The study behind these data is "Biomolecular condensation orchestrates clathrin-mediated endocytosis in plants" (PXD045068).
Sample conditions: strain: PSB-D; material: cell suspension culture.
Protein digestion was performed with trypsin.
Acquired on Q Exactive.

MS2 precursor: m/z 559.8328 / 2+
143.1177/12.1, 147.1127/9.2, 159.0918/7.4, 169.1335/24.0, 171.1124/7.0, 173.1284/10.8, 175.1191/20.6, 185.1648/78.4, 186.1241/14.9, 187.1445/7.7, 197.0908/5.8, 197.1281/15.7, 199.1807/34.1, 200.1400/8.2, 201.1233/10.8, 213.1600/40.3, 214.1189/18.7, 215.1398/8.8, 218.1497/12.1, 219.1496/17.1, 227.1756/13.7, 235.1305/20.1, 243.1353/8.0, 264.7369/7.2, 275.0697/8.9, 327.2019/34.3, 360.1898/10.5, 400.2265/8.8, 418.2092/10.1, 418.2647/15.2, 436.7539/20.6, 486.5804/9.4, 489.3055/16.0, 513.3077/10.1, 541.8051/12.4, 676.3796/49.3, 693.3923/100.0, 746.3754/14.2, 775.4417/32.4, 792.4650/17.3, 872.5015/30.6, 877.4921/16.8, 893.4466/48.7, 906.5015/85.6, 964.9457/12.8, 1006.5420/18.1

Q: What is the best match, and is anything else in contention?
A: IVNVGFASLAK (0.99)

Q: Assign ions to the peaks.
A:
  147.1127 y1
  185.1648 a2
  186.1241 internal VN-28
  200.1400 y2-18
  201.1233 y2-17
  213.1600 b2
  214.1189 internal VN
  218.1497 y2
  327.2019 b3
  418.2092 internal NVGF
  418.2647 y4
  489.3055 y5
  693.3923 y7
  775.4417 y8-17
  792.4650 y8
  906.5015 y9

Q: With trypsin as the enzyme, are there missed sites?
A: No missed cleavages.

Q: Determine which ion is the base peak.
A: Identity of m/z 693.3923: y7 - the last 7 residues (GFASLAK), charge 1+.

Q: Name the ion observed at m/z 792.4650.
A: Ion y8 is the peak at m/z 792.4650: the last 8 residues (VGFASLAK), charge 1+.